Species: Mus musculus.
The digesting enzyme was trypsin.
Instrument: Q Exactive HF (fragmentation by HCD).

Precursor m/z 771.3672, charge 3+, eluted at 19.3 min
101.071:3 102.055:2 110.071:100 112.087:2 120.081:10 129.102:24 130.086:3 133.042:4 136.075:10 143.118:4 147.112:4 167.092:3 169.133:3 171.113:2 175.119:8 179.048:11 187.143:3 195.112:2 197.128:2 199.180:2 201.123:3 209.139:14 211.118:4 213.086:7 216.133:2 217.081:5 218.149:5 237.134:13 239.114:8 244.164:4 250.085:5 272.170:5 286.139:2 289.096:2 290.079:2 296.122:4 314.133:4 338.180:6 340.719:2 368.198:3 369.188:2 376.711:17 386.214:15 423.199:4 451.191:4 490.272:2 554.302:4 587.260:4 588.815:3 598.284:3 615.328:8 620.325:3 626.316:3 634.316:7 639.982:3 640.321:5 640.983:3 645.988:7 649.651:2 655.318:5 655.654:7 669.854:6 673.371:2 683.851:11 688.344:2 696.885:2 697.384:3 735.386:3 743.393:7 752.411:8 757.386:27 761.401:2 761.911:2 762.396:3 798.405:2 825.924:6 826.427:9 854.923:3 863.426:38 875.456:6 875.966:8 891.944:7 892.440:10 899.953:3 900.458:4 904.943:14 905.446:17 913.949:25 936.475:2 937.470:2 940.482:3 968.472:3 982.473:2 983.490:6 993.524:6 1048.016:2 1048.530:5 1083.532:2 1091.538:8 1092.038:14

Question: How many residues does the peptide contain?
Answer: 20 residues in total.

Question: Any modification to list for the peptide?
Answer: Yes, carbamidomethylation on C11 and carbamidomethylation on C20.

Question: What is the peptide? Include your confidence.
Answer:
  RGGRPLDQVQC[Carbamidomethyl]VFPDTHVAC[Carbamidomethyl] | 90%

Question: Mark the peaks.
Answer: 101.071 Q immonium; 110.071 H immonium; 112.087 R-17 immonium; 120.081 F immonium; 133.042 C(cam) immonium; 143.118 internal VA-28; 171.113 internal VA; 179.048 y1; 209.139 internal HV-28; 211.118 internal TH-28; 213.086 internal PD; 217.081 internal DT; 237.134 internal HV; 239.114 internal TH; 250.085 y2; 289.096 internal QC[Carbamidomethyl]; 296.122 internal PDT-18; 314.133 internal PDT; 338.180 internal THV; 368.198 b7-17^2; 376.711 b7^2; 451.191 internal PDTH; 490.272 b9^2; 554.302 b10^2; 587.260 y5; 634.316 b11^2; 683.851 b12^2; 735.386 b7-17; 752.411 b7; 757.386 b13^2; 863.426 b15^2; 904.943 b16-18^2; 905.446 b16-18^2+i; 913.949 b16^2; 982.473 b17^2